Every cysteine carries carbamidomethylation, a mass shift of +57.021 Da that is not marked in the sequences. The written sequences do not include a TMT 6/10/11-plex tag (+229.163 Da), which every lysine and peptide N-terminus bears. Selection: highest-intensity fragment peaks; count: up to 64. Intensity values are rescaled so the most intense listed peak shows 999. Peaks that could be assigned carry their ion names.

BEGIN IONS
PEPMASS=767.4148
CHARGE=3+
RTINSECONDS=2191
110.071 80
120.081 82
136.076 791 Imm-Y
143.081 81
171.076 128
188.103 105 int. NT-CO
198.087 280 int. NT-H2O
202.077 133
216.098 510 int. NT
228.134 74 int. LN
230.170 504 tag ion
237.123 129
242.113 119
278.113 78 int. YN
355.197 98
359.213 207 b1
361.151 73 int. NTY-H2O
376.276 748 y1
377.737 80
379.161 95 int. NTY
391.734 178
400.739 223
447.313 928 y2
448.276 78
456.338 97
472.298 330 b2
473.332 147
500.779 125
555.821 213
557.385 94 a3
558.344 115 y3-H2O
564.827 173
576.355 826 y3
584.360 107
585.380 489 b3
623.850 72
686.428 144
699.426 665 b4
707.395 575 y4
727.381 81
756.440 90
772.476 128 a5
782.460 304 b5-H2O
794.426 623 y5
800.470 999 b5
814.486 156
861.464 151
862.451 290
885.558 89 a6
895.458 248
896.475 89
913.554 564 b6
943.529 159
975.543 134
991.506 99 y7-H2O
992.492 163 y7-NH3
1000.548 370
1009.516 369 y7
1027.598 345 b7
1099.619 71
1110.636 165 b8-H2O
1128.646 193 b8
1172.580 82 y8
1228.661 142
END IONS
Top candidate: EILNTLNTYNTSMEAK (prob. 0.99)
Calculated mass: 2299.2135 Da
Mass error: +3.9 ppm
Share of listed intensity explained: 72%
Source protein: Glutamine cyclotransferase (EU348_03015, A0A411DII5)
Residues: 23-38
Neutral mass: 2299.223 Da
Order not fixed by the main ion series: N10-T11

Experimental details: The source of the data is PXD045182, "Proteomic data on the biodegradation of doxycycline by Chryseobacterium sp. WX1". Taxon: Chryseobacterium sp. P567. Recorded for this sample: strain: WX1; material: cells; time: 24 h; medium: doxycycline degradation medium. Enzyme used for proteolysis: trypsin. Acquisition: HCD on Orbitrap Exploris 480.